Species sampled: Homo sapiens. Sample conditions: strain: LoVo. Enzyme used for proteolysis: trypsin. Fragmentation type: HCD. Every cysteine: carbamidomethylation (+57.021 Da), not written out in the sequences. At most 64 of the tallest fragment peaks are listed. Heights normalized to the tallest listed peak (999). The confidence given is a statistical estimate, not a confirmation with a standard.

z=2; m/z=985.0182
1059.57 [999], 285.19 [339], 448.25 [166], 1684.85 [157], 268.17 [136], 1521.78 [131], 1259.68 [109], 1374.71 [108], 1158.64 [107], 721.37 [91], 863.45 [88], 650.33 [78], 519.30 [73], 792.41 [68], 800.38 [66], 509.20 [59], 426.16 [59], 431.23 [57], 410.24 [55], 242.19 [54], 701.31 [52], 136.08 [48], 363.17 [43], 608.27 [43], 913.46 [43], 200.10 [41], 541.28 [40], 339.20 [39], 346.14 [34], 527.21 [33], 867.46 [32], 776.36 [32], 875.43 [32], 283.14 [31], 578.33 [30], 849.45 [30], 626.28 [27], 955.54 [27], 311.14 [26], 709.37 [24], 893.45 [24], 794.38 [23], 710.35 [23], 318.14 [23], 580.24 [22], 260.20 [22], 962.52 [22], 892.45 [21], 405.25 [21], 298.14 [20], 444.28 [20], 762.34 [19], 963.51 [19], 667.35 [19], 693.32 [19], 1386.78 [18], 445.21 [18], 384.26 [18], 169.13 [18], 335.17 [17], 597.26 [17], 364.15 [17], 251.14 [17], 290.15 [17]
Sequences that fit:
1. [Carbamyl]-LKYFDTVPVAAAMCVLK [near certain]
Monoisotopic mass: 1968.0213 Da
Mass error: +0.3 ppm
Intensity explained: 77%
Species: Homo sapiens
Measured neutral mass: 1968.022 Da
Order taken from the database: L1-K2, C14-V15, L16-K17
Fragment annotation: immonium Y = 136.08, y2-H2O = 242.19, y2 = 260.20, b2-NH3 = 268.17, YF-CO internal = 283.14, b2 = 285.19, YF internal = 311.14, PVAA internal = 339.20, FDT-H2O internal = 346.14, FDT internal = 364.15, PVAAA internal = 410.24, YFD internal = 426.16, b3-NH3 = 431.23, b3 = 448.25, y4 = 519.30, YFDT internal = 527.21, PVAAAM internal = 541.28, y5 = 650.33, b5-NH3 = 693.32, b5 = 710.35, y6 = 721.37, y7 = 792.41, y8 = 863.45, y9 = 962.52, y10 = 1059.57, y11 = 1158.64, y12 = 1259.68, y13 = 1374.71, y14 = 1521.78, y15 = 1684.85